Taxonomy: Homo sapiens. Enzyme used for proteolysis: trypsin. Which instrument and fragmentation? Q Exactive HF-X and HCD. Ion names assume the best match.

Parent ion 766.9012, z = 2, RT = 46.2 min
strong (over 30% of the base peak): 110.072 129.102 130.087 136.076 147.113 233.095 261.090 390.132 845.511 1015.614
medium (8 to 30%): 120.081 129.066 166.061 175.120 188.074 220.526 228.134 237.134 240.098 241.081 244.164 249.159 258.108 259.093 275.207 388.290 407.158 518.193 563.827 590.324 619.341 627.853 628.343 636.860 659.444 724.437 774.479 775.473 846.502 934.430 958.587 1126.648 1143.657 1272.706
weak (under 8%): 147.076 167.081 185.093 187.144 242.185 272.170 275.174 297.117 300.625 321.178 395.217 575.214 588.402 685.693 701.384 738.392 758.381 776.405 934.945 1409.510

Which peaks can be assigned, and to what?
129.102 y1-H2O
130.087 y1-NH3
147.113 y1
233.095 a2
240.098 internal EQ-H2O
241.081 internal EE-H2O
242.185 internal LK
258.108 internal EQ
259.093 internal EE
261.090 b2
275.207 y2
388.290 y3
390.132 b3
518.193 b4
563.827 y11-NH3 2+
575.214 b5
588.402 y5
627.853 y12-H2O 2+
628.343 y12-NH3 2+
636.860 y12 2+
659.444 y6
701.384 y13 2+
758.381 precursor-NH3 2+
774.479 y7
845.511 y8
958.587 y9
1015.614 y10
1126.648 y11-NH3
1143.657 y11
1272.706 y12

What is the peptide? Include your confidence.
MEEQGLADASLLKK (prob. 99%)

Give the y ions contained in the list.
y1, y2, y3, y5, y6, y7, y8, y9, y10, y11, y12 and y13.

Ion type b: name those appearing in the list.
b2, b3, b4 and b5.

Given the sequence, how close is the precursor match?
Calculated m/z: 766.9031; error: -2.4 ppm.

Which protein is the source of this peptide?
Ataxin-10 (ATXN10, Q9UBB4), residues 439 to 452.